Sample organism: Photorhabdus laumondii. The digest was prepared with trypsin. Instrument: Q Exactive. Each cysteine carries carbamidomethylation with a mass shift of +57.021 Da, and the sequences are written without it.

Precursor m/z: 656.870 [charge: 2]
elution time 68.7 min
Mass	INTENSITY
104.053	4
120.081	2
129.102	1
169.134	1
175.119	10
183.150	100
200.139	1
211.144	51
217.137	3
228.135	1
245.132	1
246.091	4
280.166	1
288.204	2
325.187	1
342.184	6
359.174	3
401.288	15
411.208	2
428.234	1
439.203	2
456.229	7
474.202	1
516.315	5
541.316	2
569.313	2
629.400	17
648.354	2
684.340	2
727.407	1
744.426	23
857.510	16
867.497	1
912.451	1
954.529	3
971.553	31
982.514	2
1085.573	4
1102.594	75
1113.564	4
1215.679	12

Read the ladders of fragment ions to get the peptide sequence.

The precursor sits at m/z 656.870 with charge 2+, so the neutral mass is 1311.725 Da.

y series read C-terminus first; origin at water plus a proton (19.018):
y1 175.119: +156.101 = R
y2 288.204: +113.085 = L/I
y3 401.288: +113.084 = L/I
y4 516.315: +115.027 = D
y5 629.400: +113.085 = L/I
y6 744.426: +115.026 = D
y7 857.510: +113.084 = L/I
y8 971.553: +114.043 = N
y9 1102.594: +131.041 = M
y10 1215.679: +113.085 = L/I
Gap from the last y ion to MH+: 97.05 = P

b ions, from the N-terminus, starting at a proton (1.007):
b2 211.144: +210.137 = a gap consistent with L/I + P
b3 342.184: +131.040 = M
b4 456.229: +114.045 = N
b5 569.313: +113.084 = L/I
b6 684.340: +115.027 = D
b8 912.451: +228.111 = a gap consistent with D + L/I, or E + V, or M + P
From the last b ion to the whole peptide (MH+ - H2O): 382.27 = an unread stretch

The matching peptide is PIMNLDLDLLR; 1311.722 Da is its calculated mass. The steps do not tell L from I, so the letters chosen there are not shown by the ladders.

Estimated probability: 99%
Marked peaks: y1 175.12; y2 288.20; y3 401.29; y4 516.32; y5 629.40; y6 744.43; y7 857.51; y8 971.55; y9 1102.59; y10 1215.68; b2 211.14; b3 342.18; b4 456.23; b5 569.31; b6 684.34; b8 912.45; y6-NH3 727.41; y8-NH3 954.53; y9-NH3 1085.57; b4-NH3 439.20; a2 183.15; a4 428.23; a5 541.32; p-NH3^2 648.35; NL-CO internal 200.14; IM-CO internal 217.14; NL internal 228.14; IM internal 245.13; MN internal 246.09; IMN internal 359.17; MNLD internal 474.20; imm M 104.05